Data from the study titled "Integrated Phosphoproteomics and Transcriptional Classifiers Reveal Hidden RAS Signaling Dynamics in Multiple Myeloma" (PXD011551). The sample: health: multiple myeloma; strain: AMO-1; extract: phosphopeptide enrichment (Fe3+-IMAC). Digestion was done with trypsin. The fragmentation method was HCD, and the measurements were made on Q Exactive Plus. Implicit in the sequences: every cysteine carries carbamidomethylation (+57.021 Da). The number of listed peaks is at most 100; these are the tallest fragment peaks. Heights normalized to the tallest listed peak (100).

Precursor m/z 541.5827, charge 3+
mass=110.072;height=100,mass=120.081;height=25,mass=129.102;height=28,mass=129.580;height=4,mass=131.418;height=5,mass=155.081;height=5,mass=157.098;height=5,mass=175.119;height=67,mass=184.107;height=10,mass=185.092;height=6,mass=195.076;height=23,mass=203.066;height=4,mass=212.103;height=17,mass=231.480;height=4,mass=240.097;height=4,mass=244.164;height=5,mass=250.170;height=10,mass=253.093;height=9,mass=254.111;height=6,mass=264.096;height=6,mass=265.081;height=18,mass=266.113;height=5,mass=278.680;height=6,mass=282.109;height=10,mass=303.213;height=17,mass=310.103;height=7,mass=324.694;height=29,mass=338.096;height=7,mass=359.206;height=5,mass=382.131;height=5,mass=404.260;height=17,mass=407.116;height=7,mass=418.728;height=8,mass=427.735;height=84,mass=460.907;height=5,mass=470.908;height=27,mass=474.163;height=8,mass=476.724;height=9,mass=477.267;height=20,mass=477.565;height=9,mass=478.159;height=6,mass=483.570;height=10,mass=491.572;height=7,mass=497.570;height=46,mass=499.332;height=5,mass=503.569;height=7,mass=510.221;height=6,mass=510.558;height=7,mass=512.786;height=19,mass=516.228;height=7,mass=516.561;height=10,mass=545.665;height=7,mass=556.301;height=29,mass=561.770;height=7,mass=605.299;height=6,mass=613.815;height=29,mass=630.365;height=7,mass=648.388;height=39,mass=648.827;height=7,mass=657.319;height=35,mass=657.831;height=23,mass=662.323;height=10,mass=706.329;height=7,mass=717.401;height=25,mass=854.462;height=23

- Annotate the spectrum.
  - 110.072: imm. H
- 120.081: imm. F
- 157.098: int PS-CO
- 175.119: y1
- 184.107: a2
- 185.092: int PS
- 195.076: b2-NH3
- 203.066: int SD
- 212.103: b2
- 282.109: b3-NH3
- 303.213: y2
- 324.694: y5^2
- 359.206: y6-H3PO4^2
- 404.260: y3
- 427.735: y7-H3PO4^2
- 476.724: y7^2
- 477.267: y8-H3PO4^2
- 503.569: y13^3
- 512.786: y9-H3PO4^2
- 556.301: y10-H3PO4^2
- 561.770: y9^2
- 605.299: y10^2
- 613.815: y11-H3PO4^2
- 630.365: y5-H2O
- 648.388: y5
- 706.329: y12^2
- 717.401: y6-H3PO4
- 854.462: y7-H3PO4

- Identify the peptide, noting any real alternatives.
  NPSDSAVHS[+79.9663]PFTKR - 0.99